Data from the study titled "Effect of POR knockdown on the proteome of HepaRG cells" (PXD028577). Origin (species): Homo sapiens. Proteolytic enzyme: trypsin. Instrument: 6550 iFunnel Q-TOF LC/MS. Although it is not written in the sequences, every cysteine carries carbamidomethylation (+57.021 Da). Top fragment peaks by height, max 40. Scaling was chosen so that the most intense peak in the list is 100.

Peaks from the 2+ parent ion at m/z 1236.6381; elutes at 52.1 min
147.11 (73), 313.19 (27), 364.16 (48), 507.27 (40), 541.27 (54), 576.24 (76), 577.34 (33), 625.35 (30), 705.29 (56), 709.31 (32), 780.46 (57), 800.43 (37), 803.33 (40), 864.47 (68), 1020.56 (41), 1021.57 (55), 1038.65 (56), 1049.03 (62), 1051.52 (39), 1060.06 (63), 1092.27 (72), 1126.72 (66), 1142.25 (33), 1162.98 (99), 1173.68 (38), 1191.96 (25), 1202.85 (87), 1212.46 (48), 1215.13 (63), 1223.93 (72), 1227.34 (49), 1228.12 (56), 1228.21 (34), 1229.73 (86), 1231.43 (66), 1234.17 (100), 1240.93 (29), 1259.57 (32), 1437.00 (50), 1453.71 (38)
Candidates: no reliable match
Precursor neutral mass: 2471.262 Da